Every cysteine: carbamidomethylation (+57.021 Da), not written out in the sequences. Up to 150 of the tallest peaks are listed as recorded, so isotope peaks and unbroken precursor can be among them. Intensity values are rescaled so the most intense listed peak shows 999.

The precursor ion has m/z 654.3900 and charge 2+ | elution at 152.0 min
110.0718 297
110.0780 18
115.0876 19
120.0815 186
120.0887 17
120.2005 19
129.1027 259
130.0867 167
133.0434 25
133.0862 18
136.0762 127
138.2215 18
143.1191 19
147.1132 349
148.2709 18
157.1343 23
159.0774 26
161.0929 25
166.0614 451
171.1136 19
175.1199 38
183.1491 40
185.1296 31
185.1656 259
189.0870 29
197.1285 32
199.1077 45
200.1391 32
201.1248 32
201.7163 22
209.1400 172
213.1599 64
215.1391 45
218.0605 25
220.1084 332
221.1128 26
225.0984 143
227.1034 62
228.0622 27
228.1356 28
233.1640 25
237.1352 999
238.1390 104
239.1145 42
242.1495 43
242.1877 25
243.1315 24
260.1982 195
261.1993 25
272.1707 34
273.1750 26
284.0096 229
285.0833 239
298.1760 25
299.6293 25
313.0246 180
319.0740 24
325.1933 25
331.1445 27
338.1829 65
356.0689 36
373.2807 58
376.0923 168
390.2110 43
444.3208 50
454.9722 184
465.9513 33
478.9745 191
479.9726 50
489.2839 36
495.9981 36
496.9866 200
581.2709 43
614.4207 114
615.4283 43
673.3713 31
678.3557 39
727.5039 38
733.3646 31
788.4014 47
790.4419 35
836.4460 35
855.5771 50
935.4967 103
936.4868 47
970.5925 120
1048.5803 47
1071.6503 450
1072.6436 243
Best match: VHTDQIGLALLK (confident, 99%)
Elemental formula: C59H102N16O17; Theoretical neutral mass: 1306.7609 Da; Explained intensity: 46%; Bond coverage: 9 of 11; Neutral mass: 1306.765 Da
Interpreted peaks:
- 110.0718: imm H
- 129.1027: y1-H2O
- 130.0867: y1-NH3
- 143.1191: int IG-CO
- 147.1132: y1
- 157.1343: int LA-CO
- 171.1136: int IG
- 185.1296: int LA
- 209.1400: a2
- 237.1352: b2
- 238.1390: b2 isotope
- 239.1145: int HT
- 242.1495: int QI
- 242.1877: y2-H2O
- 260.1982: y2
- 261.1993: y2 isotope
- 338.1829: b3
- 373.2807: y3
- 444.3208: y4
- 581.2709: b5
- 614.4207: y6
- 615.4283: y6 isotope
- 727.5039: y7
- 733.3646: b7-H2O
- 855.5771: y8
- 935.4967: b9
- 970.5925: y9
- 1048.5803: b10
- 1071.6503: y10

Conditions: Sample source (organism): Homo sapiens. Sample details: strain: HEK293T; material: cells; method: Q Exactive, data-dependent MS/MS. Protease used: trypsin. Peptides were fragmented with HCD.